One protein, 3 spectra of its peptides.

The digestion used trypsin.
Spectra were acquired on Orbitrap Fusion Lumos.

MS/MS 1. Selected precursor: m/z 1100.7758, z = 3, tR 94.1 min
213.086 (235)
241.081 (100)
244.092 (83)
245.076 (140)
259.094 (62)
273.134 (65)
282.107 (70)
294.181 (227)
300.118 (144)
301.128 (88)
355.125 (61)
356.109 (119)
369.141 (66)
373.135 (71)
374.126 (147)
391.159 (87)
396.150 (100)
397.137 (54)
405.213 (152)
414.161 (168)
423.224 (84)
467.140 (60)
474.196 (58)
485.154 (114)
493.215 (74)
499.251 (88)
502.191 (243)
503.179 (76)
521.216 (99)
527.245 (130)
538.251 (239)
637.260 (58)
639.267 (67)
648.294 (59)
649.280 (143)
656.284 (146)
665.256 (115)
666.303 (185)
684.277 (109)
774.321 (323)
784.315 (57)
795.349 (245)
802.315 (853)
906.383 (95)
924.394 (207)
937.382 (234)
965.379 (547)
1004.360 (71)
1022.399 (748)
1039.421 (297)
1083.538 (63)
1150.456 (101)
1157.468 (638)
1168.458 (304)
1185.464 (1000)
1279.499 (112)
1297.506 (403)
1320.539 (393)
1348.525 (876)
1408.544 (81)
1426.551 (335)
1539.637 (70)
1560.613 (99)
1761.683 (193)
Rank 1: (-17.03)-QFDQYHYGYYPDSNLEEEDEEQDEFK (confident)
What each peak is:
b9: 1185.464
b10: 1348.525
b6: 802.315
b8: 1022.399
a9: 1157.468
b7: 965.379
y10: 1297.506
a10: 1320.539
y11: 1426.551
a6: 774.321
y9: 1168.458
y8: 1039.421
y6: 795.349
b4: 502.191
y4: 538.251
int. PD: 213.086
a7: 937.382
y2: 294.181
y7: 924.394
b14: 1761.683
y5: 666.303
int. PDSN: 414.161
y3-H2O: 405.213
int. PDSNLE: 656.284
int. PDS: 300.118
y5-NH3: 649.280
int. ED: 245.076
int. PDSNL: 527.245
b5: 665.256
y10-H2O: 1279.499
y9-H2O: 1150.456
int. EE-H2O: 241.081
int. YHYG: 521.216
b12: 1560.613
y7-H2O: 906.383
int. YH: 301.128
int. FDQ: 391.159
y3: 423.224
int. DQ: 244.092
y11-H2O: 1408.544
int. EQD: 373.135
int. PDS-H2O: 282.107
y12: 1539.637
int. YH-CO: 273.134
int. EE: 259.094
int. EQD-H2O: 355.125
y5-H2O: 648.294
a5: 637.260
a4: 474.196

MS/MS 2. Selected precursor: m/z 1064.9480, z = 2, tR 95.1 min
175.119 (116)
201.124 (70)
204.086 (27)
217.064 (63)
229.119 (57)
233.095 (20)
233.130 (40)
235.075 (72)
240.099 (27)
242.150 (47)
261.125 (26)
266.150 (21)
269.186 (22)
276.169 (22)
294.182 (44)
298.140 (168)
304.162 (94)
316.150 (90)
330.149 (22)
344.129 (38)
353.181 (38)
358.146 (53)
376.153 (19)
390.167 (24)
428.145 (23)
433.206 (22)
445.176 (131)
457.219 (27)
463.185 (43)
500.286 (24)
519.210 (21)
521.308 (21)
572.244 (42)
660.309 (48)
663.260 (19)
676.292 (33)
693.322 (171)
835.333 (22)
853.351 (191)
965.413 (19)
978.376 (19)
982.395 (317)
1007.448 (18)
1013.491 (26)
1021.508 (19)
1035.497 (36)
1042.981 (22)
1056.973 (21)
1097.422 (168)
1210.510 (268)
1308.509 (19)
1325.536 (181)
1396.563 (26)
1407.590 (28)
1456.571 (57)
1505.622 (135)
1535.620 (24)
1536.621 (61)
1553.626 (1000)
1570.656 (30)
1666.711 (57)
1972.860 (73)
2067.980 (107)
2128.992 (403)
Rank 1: DLSM(+15.99)LPMDLDEC(+57.02)PYEER (confident)
What each peak is:
y12: 1553.626
y7: 982.395
y9: 1210.510
y6: 853.351
y10: 1325.536
y5: 693.322
y8: 1097.422
b3-H2O: 298.140
b4-H2O: 445.176
y1: 175.119
y2: 304.162
b3: 316.150
int. SM(+15.99): 235.075
a2: 201.124
int. SM(+15.99)-H2O: 217.064
y13: 1666.711
b2: 229.119
y11: 1456.571
b4: 463.185
int. M(+15.99)L-CO: 233.130
int. PMD: 344.129
y5-NH3: 676.292
int. M(+15.99)L: 261.125
int. PYE: 390.167
y12-H2O: 1535.620
y6-H2O: 835.333
y3: 433.206
int. PYEE: 519.210
y10-NH3: 1308.509

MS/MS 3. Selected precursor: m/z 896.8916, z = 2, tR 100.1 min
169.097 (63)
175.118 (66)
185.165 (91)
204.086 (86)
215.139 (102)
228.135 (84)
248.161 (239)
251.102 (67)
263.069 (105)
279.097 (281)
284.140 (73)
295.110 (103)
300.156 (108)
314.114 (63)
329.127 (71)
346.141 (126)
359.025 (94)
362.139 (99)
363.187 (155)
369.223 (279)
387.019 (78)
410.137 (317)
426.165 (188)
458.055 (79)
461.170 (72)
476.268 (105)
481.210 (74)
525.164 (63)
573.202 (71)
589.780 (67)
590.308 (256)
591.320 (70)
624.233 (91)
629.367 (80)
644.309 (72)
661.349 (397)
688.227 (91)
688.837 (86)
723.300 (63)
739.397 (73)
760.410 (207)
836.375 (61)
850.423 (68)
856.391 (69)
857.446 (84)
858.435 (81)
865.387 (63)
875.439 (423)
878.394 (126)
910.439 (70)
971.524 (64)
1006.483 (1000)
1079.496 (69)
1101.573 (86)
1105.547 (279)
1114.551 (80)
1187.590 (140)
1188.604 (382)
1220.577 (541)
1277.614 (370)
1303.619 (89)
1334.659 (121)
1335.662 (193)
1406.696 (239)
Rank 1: YDFM(+15.99)DVMDVANLDTK (confident)
What each peak is:
y9: 1006.483
y11: 1220.577
y8: 875.439
y6: 661.349
int. DFM(+15.99): 410.137
b2: 279.097
y10: 1105.547
y5: 590.308
y2: 248.161
y7: 760.410
b3: 426.165
y3: 363.187
int. DVM: 346.141
int. M(+15.99)D: 263.069
y4: 476.268
int. FM(+15.99): 295.110
int. M(+15.99)DV: 362.139
b5: 688.227
y12-CH4SO: 1303.619
y8-H2O: 857.446
int. NL: 228.135
int. DVMD: 461.170
b4: 573.202
a2: 251.102
b6-CH4SO: 723.300
int. DFM(+15.99)D: 525.164

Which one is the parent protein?
Uncharacterized protein (g.34836, A0A1B6EXP5, Cuerna arida).

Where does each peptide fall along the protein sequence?
YDFMDVMDVANLDTK (35-49), QFDQYHYGYYPDSNLEEEDEEQDEFK (50-75), DLSMLPMDLDECPYEER (76-92).

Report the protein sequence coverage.
Covered residues: 58/214 (27%).